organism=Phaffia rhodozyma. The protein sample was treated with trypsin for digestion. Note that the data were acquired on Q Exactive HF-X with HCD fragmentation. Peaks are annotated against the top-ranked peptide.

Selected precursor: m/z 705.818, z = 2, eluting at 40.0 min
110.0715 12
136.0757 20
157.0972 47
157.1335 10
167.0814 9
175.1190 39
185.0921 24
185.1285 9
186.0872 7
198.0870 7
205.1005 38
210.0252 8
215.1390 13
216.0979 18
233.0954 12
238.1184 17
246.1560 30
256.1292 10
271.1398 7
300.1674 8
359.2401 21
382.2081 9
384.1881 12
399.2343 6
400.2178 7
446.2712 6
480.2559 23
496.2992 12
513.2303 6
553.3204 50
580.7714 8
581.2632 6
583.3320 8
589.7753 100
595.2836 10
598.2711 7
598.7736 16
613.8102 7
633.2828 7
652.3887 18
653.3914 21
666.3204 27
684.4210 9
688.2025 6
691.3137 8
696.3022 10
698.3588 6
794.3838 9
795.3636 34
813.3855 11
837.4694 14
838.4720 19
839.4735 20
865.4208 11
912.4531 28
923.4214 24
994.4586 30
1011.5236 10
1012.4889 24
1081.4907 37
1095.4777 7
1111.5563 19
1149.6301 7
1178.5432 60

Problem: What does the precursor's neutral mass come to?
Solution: Neutral mass: 1409.621 Da; formula: (m/z − 1.00728) × 2.

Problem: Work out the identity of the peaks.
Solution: y1 175.1190; y2 246.1560; y4 480.2559; y5 595.2836; y6 666.3204; y7 795.3636; y8 923.4214; y9 994.4586; y10 1081.4907; y11 1178.5432; y11++ 589.7753; b2 233.0954; y3-NH3 300.1674; y11-H2O++ 580.7714; y11-NH3++ 581.2632; b6-H2O 598.2711; a2 205.1005; internal PS-CO 157.0972; internal PS-H2O 167.0814; internal PS 185.0921; internal PSA-H2O 238.1184; internal PSA 256.1292; internal PSAQ 384.1881; internal PSAQE 513.2303; Y immonium 136.0757

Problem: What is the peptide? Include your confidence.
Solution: TMPSAQEADYAAR - 0.99

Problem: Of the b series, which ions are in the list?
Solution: b2.